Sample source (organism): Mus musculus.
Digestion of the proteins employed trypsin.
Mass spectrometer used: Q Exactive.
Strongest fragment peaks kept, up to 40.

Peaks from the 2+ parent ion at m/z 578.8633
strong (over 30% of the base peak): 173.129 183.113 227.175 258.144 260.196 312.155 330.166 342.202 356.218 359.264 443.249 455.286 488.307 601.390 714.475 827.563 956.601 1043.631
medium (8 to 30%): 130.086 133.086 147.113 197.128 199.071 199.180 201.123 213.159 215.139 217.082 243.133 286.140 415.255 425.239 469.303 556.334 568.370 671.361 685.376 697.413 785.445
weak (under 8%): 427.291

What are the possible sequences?
ISEIIIEVLK
Match confidence: near certain, 99%

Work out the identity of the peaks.
130.086: y1-NH3
147.113: y1
173.129: a2
183.113: b2-H2O
199.071: internal SE-H2O
199.180: internal II-CO
201.123: b2
213.159: internal VL
215.139: internal EI-CO
217.082: internal SE
227.175: internal II
243.133: internal EI
260.196: y2
312.155: b3-H2O
330.166: b3
342.202: internal IEV
356.218: internal EII
359.264: y3
415.255: a4
425.239: b4-H2O
443.249: b4
455.286: internal IIEV
469.303: internal EIII
488.307: y4
556.334: b5
601.390: y5
714.475: y6
827.563: y7
956.601: y8
1043.631: y9

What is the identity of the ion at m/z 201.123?
The signal at m/z 201.123 is annotated b2: the first 2 residues (IS), charge 1+.

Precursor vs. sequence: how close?
m/z (calc) = 578.8630; error = +0.5 ppm.

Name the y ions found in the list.
y1, y2, y3, y4, y5, y6, y7, y8 and y9.